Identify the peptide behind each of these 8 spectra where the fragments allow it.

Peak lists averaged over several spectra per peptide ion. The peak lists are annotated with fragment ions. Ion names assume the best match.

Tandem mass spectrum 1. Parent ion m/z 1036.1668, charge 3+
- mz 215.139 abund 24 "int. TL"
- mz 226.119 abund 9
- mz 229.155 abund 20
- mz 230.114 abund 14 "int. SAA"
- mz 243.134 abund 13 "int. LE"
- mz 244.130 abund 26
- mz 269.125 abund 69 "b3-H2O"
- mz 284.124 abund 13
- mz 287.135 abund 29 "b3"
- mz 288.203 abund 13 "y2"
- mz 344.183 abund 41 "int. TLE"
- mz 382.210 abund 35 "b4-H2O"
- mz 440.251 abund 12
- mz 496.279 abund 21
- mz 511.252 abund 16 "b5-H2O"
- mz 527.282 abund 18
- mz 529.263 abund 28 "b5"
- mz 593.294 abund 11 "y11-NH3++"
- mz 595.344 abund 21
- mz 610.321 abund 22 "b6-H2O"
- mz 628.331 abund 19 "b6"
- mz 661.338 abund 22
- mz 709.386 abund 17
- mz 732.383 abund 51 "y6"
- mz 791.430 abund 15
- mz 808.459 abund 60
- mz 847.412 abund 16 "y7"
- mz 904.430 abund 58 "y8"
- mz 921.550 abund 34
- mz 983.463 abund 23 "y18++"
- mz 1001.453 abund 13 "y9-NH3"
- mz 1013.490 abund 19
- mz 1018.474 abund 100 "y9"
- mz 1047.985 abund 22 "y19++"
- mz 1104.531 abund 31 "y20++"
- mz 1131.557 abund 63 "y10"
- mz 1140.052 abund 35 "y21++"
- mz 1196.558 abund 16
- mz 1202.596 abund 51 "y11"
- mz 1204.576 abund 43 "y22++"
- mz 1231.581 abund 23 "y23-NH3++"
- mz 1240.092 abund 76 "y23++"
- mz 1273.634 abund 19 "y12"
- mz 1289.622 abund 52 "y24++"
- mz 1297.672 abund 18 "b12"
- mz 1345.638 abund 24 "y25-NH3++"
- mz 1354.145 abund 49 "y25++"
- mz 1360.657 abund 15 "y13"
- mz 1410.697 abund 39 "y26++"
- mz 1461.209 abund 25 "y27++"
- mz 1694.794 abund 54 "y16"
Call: NATLEVAEALERN(deam)GYNSAALNGDMNQALR
Probability: 80%
Not ruled out: NATLEVAEALERNGYN(deam)SAALNGDMNQALR - 15%
Source protein: ATP-dependent RNA helicase DeaD (deaD, P0A9P6)

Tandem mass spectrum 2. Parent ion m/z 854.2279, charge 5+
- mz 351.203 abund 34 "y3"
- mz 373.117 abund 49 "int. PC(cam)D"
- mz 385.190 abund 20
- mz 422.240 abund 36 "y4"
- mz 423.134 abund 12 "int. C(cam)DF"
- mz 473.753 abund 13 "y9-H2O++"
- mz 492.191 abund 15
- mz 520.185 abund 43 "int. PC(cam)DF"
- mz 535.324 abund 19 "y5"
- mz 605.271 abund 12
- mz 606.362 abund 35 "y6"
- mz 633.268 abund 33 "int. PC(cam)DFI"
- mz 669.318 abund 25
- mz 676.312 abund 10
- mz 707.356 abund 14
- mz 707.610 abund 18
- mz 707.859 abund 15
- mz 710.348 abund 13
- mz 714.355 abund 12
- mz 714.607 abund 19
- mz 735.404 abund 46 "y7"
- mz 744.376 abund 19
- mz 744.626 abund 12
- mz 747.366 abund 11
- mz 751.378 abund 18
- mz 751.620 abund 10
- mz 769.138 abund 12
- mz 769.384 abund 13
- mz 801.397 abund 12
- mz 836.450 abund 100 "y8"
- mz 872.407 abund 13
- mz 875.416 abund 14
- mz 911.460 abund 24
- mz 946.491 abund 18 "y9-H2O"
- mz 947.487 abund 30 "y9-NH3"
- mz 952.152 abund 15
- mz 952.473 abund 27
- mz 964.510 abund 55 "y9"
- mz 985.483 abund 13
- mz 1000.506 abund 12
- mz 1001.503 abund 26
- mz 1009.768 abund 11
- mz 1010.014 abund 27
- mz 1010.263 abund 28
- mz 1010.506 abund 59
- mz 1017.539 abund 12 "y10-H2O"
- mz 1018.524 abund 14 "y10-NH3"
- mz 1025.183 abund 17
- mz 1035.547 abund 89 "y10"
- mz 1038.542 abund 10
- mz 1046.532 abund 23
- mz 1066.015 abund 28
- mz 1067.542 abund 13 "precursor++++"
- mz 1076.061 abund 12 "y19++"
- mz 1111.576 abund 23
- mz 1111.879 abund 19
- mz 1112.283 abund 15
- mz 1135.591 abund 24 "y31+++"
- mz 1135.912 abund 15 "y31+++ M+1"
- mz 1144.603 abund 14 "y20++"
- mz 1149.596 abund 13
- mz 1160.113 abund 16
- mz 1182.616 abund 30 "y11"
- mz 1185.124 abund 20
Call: MVPC(cam)DFIAPAITHNPLSDHHQKLLSN(deam)FFAQTEALAFGK
Probability: 65%
Not ruled out: MVPC(cam)DFIAPAITHN(deam)PLSDHHQKLLSNFFAQTEALAFGK - 25%
Source protein: Glucose-6-phosphate isomerase (pgi, P0A6T1)

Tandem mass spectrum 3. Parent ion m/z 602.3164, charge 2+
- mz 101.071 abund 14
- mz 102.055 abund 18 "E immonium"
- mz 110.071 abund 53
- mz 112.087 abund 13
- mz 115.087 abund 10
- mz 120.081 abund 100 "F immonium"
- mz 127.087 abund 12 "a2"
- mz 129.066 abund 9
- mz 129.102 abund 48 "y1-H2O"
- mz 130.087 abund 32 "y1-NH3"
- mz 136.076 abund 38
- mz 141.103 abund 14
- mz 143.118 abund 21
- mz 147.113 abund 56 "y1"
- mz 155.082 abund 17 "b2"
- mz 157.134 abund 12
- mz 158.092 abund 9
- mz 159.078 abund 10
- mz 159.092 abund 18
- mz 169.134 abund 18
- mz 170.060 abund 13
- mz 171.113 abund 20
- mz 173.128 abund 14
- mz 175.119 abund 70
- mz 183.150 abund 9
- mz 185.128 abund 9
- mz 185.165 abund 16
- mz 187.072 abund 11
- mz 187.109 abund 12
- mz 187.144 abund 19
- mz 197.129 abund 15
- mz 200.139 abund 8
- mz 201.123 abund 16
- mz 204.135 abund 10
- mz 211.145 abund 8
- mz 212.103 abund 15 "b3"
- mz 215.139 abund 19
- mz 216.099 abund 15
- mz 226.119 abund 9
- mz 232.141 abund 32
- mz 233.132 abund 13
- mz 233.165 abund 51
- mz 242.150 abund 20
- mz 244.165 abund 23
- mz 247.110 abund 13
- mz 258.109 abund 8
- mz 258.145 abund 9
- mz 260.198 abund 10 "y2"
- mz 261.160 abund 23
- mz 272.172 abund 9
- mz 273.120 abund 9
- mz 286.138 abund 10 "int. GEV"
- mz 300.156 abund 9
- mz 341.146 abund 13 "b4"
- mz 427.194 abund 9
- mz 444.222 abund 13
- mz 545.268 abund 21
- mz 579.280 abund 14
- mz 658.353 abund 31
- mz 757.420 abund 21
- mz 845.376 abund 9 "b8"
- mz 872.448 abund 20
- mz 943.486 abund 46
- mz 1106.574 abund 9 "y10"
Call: PGGEVEFEVIK
Probability: 98%
Chemical formula: C55H86N12O18; Calculated monoisotopic mass: 1202.6183 Da; Explained intensity: 27%; Source protein: Transcription elongation factor GreA (greA, P0A6W5); Residues the ladder does not order: V5-E8
Probable co-eluting peptide: FLADVITPDGR (2+), giving y1 175.119, y2 232.141, b2 261.160, y4 444.222, y5 545.268, y6 658.353, y7 757.420, y8 872.448, y9 943.486

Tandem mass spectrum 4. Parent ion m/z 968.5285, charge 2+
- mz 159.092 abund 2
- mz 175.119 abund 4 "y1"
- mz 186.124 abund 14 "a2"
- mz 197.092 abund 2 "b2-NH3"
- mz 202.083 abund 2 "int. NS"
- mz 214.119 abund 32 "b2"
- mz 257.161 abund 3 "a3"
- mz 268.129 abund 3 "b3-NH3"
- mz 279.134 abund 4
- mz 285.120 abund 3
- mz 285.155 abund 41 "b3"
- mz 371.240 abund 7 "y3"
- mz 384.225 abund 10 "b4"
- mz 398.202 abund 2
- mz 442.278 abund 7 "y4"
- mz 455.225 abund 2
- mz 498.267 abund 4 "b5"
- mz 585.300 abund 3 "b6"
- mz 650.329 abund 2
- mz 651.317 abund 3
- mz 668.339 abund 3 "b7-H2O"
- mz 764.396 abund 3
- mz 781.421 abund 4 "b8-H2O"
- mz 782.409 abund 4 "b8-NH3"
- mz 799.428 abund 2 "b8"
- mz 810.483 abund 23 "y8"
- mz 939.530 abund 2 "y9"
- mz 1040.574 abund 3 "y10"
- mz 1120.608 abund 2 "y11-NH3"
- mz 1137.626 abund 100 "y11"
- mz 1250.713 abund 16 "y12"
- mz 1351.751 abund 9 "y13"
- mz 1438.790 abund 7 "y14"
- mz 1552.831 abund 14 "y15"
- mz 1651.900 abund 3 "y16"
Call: NVAVNSTLPTEPATVAPVR
Probability: 99%
Chemical formula: C84H142N24O28; Calculated monoisotopic mass: 1935.0425 Da; Explained intensity: 94%; Source protein: Cell division protein DamX (damX, P11557); Residues the ladder does not order: N1-V2, P12-V15, P17-V18

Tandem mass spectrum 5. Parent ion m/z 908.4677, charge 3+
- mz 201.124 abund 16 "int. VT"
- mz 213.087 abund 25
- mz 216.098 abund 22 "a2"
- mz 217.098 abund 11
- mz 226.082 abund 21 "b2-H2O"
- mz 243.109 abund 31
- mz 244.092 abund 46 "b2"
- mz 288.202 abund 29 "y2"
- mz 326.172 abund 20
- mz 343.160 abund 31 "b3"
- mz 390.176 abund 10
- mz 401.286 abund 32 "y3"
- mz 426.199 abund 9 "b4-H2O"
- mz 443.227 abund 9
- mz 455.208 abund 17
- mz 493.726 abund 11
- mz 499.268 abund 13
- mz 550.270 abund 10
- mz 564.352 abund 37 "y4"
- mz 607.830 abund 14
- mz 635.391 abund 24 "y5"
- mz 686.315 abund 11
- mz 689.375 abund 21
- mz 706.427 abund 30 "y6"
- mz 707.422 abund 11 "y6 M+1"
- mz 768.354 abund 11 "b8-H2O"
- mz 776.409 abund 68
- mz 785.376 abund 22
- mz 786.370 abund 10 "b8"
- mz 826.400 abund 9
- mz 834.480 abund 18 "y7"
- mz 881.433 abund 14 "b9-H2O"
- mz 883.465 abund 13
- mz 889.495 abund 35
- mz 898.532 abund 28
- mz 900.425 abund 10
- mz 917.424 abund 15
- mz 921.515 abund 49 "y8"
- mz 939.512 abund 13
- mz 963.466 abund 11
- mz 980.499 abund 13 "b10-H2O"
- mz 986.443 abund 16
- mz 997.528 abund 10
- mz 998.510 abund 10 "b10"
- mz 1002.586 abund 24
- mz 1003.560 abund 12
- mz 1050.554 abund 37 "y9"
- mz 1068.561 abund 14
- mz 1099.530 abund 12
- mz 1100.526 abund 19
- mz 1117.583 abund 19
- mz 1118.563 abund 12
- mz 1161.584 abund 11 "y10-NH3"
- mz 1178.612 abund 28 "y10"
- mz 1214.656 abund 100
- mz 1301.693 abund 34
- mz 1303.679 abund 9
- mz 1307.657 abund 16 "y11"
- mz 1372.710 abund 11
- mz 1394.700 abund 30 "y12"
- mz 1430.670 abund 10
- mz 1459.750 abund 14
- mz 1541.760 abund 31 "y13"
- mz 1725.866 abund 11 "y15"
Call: NEVTGAN(deam)VLVAIFSEQESQAAYLLR
Probability: 99%
Chemical formula: C120H191N31O41; Calculated monoisotopic mass: 2722.3814 Da; Explained intensity: 45%; Source protein: ATP-dependent Clp protease ATP-binding subunit ClpA (clpA, P0ABH9); Residues the ladder does not order: N1-E2, T4-V8, L9-V10, A11-I12, L24-R25

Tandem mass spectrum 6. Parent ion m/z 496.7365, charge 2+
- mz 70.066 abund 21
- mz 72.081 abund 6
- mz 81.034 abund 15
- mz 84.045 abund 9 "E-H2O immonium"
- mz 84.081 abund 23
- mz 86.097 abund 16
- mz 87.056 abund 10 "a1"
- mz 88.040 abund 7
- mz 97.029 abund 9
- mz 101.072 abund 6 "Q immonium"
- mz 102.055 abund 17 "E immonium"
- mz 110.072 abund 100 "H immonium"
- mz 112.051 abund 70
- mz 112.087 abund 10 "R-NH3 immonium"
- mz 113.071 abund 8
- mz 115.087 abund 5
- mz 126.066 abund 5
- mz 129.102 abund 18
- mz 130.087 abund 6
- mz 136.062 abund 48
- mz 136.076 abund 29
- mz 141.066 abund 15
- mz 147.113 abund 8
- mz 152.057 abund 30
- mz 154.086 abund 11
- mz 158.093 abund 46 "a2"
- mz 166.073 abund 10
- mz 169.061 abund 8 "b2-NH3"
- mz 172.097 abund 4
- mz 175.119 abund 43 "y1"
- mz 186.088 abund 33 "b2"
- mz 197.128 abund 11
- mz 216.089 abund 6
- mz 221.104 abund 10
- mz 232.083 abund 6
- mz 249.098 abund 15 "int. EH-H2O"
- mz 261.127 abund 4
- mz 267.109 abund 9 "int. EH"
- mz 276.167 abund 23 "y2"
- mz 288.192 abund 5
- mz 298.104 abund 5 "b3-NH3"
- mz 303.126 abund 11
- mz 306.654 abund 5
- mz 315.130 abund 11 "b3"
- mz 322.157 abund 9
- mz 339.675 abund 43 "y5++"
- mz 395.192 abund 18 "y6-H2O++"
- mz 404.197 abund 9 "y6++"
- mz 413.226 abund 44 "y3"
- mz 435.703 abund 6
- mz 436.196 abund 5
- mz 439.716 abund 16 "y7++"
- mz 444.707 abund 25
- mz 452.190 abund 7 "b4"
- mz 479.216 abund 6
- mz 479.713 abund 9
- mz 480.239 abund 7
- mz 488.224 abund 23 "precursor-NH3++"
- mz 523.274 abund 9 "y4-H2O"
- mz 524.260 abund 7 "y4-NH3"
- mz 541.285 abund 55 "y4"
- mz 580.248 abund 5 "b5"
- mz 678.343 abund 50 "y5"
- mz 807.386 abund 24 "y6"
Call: NAEHQHTR
Probability: 99%
Chemical formula: C39H61N17O14; Calculated monoisotopic mass: 991.4584 Da; Explained intensity: 57%; Source protein: Macrodomain Ter protein (matP, P0A8N0); Residues the ladder does not order: none

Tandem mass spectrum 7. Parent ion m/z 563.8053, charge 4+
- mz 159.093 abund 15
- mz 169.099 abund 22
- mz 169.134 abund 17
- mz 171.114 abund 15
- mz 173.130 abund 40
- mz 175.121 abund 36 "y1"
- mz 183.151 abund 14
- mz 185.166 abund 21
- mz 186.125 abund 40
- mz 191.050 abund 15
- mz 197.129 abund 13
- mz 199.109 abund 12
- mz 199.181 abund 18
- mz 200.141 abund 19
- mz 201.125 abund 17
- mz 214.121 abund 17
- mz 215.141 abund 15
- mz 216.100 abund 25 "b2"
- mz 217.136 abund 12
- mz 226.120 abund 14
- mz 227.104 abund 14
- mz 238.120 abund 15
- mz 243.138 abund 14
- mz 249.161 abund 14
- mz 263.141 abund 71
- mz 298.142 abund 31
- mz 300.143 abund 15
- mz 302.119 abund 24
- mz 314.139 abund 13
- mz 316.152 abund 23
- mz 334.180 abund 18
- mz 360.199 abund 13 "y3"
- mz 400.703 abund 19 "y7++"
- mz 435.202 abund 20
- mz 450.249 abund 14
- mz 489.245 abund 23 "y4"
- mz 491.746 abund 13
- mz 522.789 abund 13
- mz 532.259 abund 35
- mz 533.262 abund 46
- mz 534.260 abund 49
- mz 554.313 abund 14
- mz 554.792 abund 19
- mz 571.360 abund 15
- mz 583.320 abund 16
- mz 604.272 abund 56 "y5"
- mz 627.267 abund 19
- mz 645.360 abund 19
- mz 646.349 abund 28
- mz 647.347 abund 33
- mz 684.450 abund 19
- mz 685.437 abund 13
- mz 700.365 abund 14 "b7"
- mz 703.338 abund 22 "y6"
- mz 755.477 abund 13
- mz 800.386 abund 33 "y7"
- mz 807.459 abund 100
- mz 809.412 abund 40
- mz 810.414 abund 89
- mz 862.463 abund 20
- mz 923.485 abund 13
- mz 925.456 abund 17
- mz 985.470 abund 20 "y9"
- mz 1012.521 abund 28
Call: NTNITGVIVNKLNAPVDEQGR
Probability: 90%
Chemical formula: C95H162N30O33; Calculated monoisotopic mass: 2251.1921 Da; Explained intensity: 17%; Source protein: Phosphate acetyltransferase (pta, P0A9M8); Residues the ladder does not order: N1-T2, N3-V7, I8-L12, N13-A14, Q19-G20

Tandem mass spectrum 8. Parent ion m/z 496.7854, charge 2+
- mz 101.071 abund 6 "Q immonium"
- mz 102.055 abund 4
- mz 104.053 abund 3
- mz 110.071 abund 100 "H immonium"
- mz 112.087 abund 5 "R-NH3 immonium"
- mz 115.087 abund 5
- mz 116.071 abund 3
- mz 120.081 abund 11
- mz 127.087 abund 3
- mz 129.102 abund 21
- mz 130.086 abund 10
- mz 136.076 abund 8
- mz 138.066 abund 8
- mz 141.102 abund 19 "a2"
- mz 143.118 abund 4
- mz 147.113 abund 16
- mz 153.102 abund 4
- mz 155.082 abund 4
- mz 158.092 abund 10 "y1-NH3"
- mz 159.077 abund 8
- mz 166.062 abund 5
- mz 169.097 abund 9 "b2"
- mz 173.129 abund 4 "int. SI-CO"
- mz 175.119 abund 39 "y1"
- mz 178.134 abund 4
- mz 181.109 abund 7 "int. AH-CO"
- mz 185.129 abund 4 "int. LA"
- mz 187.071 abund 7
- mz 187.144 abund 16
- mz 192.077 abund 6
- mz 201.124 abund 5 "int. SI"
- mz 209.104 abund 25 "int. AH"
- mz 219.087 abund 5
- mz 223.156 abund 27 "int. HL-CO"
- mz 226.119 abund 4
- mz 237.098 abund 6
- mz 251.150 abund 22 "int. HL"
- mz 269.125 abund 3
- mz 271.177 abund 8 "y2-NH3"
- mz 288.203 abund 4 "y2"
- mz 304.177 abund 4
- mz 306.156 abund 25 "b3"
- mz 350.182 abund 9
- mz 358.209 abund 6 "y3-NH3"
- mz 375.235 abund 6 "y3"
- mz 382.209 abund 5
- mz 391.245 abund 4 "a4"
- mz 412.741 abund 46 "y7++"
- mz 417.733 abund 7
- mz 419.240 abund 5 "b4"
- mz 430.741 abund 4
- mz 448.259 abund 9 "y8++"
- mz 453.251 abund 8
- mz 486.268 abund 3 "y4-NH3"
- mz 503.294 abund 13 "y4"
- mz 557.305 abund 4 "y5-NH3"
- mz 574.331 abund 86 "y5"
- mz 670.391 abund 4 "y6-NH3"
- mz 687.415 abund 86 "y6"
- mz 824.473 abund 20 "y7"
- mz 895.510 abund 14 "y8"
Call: PAHLAQSIR
Probability: 99%
Chemical formula: C43H73N15O12; Calculated monoisotopic mass: 991.5563 Da; Explained intensity: 75%; Source protein: Putative glucose-6-phosphate 1-epimerase (yeaD, P39173); Residues the ladder does not order: none

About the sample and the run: Organism: Escherichia coli. Fragmented by HCD.